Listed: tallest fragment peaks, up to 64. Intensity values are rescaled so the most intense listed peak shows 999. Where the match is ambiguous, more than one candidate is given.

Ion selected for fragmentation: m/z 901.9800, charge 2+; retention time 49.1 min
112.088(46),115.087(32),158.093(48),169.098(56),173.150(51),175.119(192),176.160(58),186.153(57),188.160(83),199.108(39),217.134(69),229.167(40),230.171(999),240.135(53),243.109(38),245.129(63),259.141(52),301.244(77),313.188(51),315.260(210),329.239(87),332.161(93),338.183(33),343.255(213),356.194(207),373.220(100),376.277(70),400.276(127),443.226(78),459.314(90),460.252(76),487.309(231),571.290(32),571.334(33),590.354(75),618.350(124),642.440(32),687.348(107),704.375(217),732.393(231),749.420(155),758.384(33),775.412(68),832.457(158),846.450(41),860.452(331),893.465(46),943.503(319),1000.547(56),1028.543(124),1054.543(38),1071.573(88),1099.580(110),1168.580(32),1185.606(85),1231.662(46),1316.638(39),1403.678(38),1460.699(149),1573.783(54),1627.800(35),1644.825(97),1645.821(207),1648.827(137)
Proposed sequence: (tmt)-LGSMNQPAAPFSPTR
P(correct): 99%
Also possible: none found
Mods: a TMT 6/10/11-plex tag on the N-terminus
Elemental formula: C76[13C]4H128N21[15N]O23S
Monoisotopic mass: 1801.9348 Da
Precursor error: +5.9 ppm
Matched intensity: 78%
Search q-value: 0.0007
Observed mass: 1801.945 Da
Order not shown by the fragments: P10-F11, P13-T14
Labelled peaks: 175.119: y1, 373.220: y3, 460.252: y4, 704.375: y6, 775.412: y7, 846.450: y8, 943.503: y9, 1185.606: y11, 1316.638: y12, 1403.678: y13, 1460.699: y14, 343.255: b1, 400.276: b2, 487.309: b3, 618.350: b4, 732.393: b5, 860.452: b6, 1028.543: b8, 1099.580: b9, 158.093: y1-NH3, 259.141: y2-NH3, 356.194: y3-NH3, 443.226: y4-NH3, 687.348: y6-NH3, 758.384: y7-NH3, 1054.543: y10-NH3, 1168.580: y11-NH3, 315.260: a1, 459.314: a3, 590.354: a4, 832.457: a6, 1000.547: a8, 893.465: precursor-NH3²⁺, 169.098: PA internal, 199.108: PT internal, 217.134: PF-CO internal, 240.135: PAA internal, 243.109: NQ internal, 245.129: PF internal, 332.161: PFS internal, 571.290: PAAPFS internal, 112.088: imm R-NH3, 230.171: whole tag

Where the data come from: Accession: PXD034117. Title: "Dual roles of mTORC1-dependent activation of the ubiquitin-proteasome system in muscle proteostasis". Sample organism: Mus musculus. Recorded for this sample: material: skeletal muscle. The proteins underwent trypsin digestion. The measurements were made on Q Exactive HF.